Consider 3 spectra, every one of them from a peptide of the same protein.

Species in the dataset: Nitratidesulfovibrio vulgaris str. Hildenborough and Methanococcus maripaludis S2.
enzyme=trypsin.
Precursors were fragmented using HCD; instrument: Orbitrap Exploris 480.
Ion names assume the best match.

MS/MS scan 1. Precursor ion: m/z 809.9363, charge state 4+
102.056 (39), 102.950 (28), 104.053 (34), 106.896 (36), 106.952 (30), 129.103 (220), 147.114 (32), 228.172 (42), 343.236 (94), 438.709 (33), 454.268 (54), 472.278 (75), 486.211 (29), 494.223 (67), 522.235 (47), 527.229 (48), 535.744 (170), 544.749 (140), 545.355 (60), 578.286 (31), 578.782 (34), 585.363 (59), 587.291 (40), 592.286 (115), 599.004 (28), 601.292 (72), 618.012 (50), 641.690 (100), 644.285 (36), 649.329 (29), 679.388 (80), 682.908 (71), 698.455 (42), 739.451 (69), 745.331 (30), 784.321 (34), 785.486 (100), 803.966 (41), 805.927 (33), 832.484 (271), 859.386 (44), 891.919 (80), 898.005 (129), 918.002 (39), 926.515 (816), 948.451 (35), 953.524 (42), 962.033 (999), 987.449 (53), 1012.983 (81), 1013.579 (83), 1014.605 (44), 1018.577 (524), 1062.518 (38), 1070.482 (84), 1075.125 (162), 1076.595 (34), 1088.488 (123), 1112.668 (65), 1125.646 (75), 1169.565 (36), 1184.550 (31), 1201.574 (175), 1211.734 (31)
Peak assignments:
* 545.36 = y4
* 682.91 = y11^2
* 739.45 = y12^2 +L
* 803.97 = y13^2 +E
* 832.48 = y14^2 +G
* 898.01 = y15^2 +M
* 599.00 = y15^3
* 926.52 = y16^2 +G
* 618.01 = y16^3
* 962.03 = y17^2 +A
* 641.69 = y17^3
* 1018.58 = y18^2 +I
* 679.39 = y18^3
* 1075.13 = y19^2 +L
* 1125.65 = y20^2 +T
* 228.17 = b2 +VK
* 644.29 = b6
* 859.39 = b8 +TN
* 987.45 = b9 +Q
* 494.22 = b9^2
* 1088.49 = b10 +T
* 544.75 = b10^2
* 1201.57 = b11 +L
* 601.29 = b11^2
* 918.00 = y16-NH3^2
* 953.52 = y17-NH3^2
* 1070.48 = b10-H2O
* 535.74 = b10-H2O^2
* 1184.55 = b11-NH3
* 592.29 = b11-H2O^2
* 649.33 = b12-NH3^2
* 102.06 = Imm-E
* 104.05 = Imm-M
Leading candidate: VKGDDETNQTLIAGMGELHLEIIVDRLTR [high]
Probably mixed in: DYKDFDMNGNKVGIGQLEVVDLSILEPVK (4+, m/z 809.68): y1 147.11, y3 343.24, y4 472.28, y5 585.36, b6 784.32, y7 785.49, y10 1112.67, y11 1211.73

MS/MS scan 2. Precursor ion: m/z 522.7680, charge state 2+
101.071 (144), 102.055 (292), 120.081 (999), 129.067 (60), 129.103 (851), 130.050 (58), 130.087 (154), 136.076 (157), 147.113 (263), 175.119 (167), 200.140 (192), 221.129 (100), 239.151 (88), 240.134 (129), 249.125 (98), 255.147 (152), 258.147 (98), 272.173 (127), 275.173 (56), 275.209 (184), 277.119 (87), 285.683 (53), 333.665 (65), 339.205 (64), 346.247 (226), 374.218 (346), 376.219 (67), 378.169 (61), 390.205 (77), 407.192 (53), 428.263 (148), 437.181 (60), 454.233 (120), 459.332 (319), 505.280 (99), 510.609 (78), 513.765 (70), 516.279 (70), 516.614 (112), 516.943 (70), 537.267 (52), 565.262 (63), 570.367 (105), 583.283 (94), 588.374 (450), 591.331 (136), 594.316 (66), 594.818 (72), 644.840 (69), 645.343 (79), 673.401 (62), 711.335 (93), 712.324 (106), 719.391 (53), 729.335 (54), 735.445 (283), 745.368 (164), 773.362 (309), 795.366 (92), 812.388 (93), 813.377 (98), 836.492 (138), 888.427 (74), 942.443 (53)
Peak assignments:
* 175.12 = y1 +R
* 272.17 = y2 +P
* 428.26 = y4 +GV
* 591.33 = y5 +Y
* 374.22 = y6^2 +R
* 773.36 = b7
* 255.15 = y2-NH3
* 437.18 = b4-NH3
* 745.37 = a7
* 513.77 = prec-H2O^2
* 101.07 = Imm-Q
* 136.08 = Imm-Y
Leading candidate: (-17.03)-QADRYGVPR [high]
Probably mixed in: QKVDEETFEIAKK (3+, m/z 522.28): y1 147.11, y2 275.21, y3 346.25, y4 459.33, y5 588.37, y6 735.45, y7 836.49

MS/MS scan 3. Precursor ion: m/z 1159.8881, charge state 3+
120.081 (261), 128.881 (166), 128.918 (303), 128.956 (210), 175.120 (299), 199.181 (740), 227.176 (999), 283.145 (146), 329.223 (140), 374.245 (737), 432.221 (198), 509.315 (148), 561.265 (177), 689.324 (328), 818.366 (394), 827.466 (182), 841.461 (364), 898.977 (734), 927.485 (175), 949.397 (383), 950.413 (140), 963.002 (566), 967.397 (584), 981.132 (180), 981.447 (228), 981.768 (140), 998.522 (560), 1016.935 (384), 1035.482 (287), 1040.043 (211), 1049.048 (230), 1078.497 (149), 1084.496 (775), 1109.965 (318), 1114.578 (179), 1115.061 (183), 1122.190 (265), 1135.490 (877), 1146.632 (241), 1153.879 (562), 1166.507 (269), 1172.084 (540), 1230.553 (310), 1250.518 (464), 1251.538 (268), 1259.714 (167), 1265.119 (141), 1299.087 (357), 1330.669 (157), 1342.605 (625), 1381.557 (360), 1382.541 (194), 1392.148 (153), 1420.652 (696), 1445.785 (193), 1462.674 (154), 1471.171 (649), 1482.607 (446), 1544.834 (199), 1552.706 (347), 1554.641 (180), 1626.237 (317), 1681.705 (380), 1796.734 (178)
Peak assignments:
* 175.12 = y1 +R
* 432.22 = y3 +QE
* 561.27 = y4 +E
* 689.32 = y5 +Q
* 818.37 = y6 +E
* 1135.49 = y8 +WM
* 1250.52 = y9 +D
* 1381.56 = y10 +M
* 1482.61 = y11 +T
* 1681.71 = y14 +GAA
* 1796.73 = y15 +D
* 967.40 = y16^2 +H
* 1016.94 = y17^2 +V
* 1109.97 = y19^2 +GE
* 1166.51 = y20^2 +I
* 1230.55 = y21^2 +K
* 1299.09 = y22^2 +H
* 1342.61 = y23^2 +S
* 1392.15 = y24^2 +V
* 1420.65 = y25^2 +G
* 1471.17 = y26^2 +T
* 1552.71 = y27^2 +Y
* 1626.24 = y28^2 +F
* 1084.50 = y28^3
* 1122.19 = y29^3 +L
* 227.18 = b2 +IL
* 374.25 = b3 +F
* 1146.63 = b10
* 1259.71 = b11 +I
* 1445.79 = b13 +GE
* 841.46 = b15^2 +VH
* 898.98 = b16^2 +D
* 927.49 = b17^2 +G
* 963.00 = b18^2 +A
* 998.52 = b19^2 +A
* 1049.05 = b20^2 +T
* 1114.58 = b21^2 +M
* 1172.08 = b22^2 +D
* 1265.12 = b23^2 +W
* 1040.04 = b20-H2O^2
* 199.18 = a2
* 1153.88 = prec-H2O^3
* 120.08 = Imm-F
Leading candidate: ILFYTGVSHKIGEVHDGAATMDWMEQEQER [high]

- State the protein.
  Elongation factor G (fusA, Q72CI3, Nitratidesulfovibrio vulgaris).

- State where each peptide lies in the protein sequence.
  ILFYTGVSHKIGEVHDGAATMDWMEQEQER (30-59), QADRYGVPR (122-130), VKGDDETNQTLIAGMGELHLEIIVDRLTR (440-468).

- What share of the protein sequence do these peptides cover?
  68 of 691 residues covered (10%).